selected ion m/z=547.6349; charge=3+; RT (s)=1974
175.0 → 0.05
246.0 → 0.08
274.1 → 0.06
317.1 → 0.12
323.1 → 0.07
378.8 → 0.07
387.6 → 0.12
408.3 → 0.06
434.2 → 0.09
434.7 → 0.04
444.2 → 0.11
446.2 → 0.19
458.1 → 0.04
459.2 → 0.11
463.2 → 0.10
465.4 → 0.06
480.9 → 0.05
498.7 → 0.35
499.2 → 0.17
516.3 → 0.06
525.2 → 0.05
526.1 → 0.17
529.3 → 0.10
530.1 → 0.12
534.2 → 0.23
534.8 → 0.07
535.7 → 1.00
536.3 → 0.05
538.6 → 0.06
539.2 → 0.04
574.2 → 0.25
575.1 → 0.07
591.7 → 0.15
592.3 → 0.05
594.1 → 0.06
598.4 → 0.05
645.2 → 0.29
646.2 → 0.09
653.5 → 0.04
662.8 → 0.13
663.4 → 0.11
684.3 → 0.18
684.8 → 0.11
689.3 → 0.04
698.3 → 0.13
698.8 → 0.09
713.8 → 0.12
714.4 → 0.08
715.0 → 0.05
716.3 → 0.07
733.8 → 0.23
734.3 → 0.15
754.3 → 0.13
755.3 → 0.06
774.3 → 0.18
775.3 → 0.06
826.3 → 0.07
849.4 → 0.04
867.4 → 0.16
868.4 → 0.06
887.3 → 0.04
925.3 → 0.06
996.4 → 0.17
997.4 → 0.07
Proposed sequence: LTTVEPLIEAQEAAR (99%)
Modified residues: none
Formula: C71H121N19O25
Precursor error: +2.9 ppm
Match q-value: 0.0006
Measured neutral mass: 1639.883 Da
Residues the ladder does not order: L1-T2, V4-L7
Fragment annotation: 175.0 y1+; 246.0 y2+; 317.1 y3+; 323.1 y6++; 387.6 y7++; 434.2 b8++; 444.2 y8++; 446.2 y4+; 498.7 b9++; 516.3 a5+; 525.2 b10-H2O++; 526.1 b5-H2O+; 534.2 b10++; 574.2 y5+; 575.1 y5+ isotope; 598.4 b11++; 645.2 y6+; 646.2 y6+ isotope; 662.8 b12++; 663.4 y12++; 689.3 b13-H2O++; 698.3 b13++; 713.8 y13++; 733.8 b14++; 754.3 b7+; 774.3 y7+; 775.3 y7+ isotope; 867.4 b8+; 868.4 b8+ isotope; 887.3 y8+; 996.4 b9+; 997.4 b9+ isotope

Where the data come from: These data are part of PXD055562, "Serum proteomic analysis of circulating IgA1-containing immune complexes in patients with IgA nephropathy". Sample conditions: organism: Homo sapiens; material: blood serum; extract: polymeric IgA1 fraction. Proteins were digested with trypsin. MS instrument: LTQ Orbitrap Velos. MS2 resolution: low (0.5 m/z tolerance).